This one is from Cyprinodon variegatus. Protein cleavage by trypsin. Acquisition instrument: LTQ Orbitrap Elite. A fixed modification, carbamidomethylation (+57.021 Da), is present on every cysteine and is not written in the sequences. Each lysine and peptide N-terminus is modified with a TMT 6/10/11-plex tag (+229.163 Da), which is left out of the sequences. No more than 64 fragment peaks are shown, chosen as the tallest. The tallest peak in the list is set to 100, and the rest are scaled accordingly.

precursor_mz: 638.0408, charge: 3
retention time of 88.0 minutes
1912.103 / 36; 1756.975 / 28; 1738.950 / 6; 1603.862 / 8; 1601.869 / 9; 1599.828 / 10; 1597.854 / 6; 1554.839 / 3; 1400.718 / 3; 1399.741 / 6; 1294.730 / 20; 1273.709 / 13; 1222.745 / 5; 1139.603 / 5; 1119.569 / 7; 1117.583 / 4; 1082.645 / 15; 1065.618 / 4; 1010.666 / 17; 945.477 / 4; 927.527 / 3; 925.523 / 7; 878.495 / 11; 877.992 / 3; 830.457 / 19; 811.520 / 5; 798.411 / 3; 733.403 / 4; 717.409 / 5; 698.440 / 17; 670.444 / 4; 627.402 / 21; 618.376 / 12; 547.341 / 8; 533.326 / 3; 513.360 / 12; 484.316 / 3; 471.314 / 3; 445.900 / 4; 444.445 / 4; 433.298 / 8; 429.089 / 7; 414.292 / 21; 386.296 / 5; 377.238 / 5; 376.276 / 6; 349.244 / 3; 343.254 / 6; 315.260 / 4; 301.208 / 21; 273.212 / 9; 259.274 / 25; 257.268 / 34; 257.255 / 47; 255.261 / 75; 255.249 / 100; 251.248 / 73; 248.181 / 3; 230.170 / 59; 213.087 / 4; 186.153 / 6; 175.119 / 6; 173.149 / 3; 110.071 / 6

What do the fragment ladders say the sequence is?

In neutral form, the 3+ precursor at m/z 638.0408 has a mass of 1911.101 Da.

y ladder (C-terminus first), start = water + proton (19.018):
y1 376.276: +357.258 = K(+229.16)
y2 433.298: +57.022 = G
y3 547.341: +114.043 = N
y4 618.376: +71.035 = A
y5 733.403: +115.027 = D
y6 830.457: +97.054 = P
y7 945.477: +115.020 = D
y ion 1399.741: +454.264 = an unread stretch
Subtracting the last y ion from MH+: 512.37 = an unread stretch

From the N-terminus, the b series, with one proton (1.007) as its origin:
b1 301.208: +300.201 = A with the terminal +229.16
b2 414.292: +113.084 = L/I
b3 513.360: +99.068 = V
b4 627.402: +114.042 = N
b5 698.440: +71.038 = A
b6 811.520: +113.080 = L/I
b8 1082.645: +271.125 = a gap (could be D + R, in either order)
b10 1294.730: +212.085 = a gap (could be D + P, in either order)

b 811.520 plus y 945.477 differs from the neutral mass plus two protons by 156.12 = R

Spectrum assigned to AIVNAIRDPDANGK (calc. 1911.094 Da). The steps do not tell L from I, so the letters chosen there are not shown by the ladders.

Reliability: 0.99
Assignments:
- 230.170: intact tag
- 1912.103: precursor
- 414.292: b2
- 301.208: b1
- 627.402: b4
- 1294.730: b10
- 830.457: y6
- 698.440: b5
- 1082.645: b8
- 618.376: y4
- 513.360: b3
- 273.212: a1
- 433.298: y2
- 547.341: y3
- 376.276: y1
- 1399.741: y11
- 386.296: a2
- 811.520: b6
- 670.444: a5
- 733.403: y5
- 945.477: y7
- 1065.618: b8-NH3
- 484.316: b7^2